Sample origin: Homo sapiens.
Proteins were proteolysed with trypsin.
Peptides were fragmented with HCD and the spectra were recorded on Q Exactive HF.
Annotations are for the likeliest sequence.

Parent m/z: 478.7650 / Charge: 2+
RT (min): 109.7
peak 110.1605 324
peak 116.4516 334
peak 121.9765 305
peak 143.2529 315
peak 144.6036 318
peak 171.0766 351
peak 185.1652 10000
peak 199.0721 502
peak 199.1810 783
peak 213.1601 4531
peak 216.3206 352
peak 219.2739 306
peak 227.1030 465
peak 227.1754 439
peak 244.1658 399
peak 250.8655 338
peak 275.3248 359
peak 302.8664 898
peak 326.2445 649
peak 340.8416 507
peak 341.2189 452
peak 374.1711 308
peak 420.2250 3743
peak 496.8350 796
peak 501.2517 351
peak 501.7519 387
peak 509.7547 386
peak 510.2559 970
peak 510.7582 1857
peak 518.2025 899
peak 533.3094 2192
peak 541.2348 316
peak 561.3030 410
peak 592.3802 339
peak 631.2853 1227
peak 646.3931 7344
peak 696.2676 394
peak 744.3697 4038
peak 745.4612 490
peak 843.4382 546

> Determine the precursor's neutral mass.
First m/z − 1.00728, then × 2: 955.515 Da.

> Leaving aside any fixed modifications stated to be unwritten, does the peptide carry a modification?
Yes, it carries phosphorylation on S6.

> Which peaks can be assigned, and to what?
mz,ion
185.1652,a2
199.1810,LL-CO internal
213.1601,b2
227.1754,LL internal
326.2445,b3
420.2250,y4-H3PO4
518.2025,y4
533.3094,y5-H3PO4
631.2853,y5
646.3931,y6-H3PO4
744.3697,y6
745.4612,y7-H3PO4
843.4382,y7

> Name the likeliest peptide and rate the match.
{"LVLLFS(ph)GK": "99%"}

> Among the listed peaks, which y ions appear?
y4, y5, y6 and y7.

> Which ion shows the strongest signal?
The ion a2 accounts for m/z 185.1652: the first 2 residues (LV), charge 1+, minus CO.

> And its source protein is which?
Phosphomevalonate kinase (PMVK, Q15126), residues 10 to 17.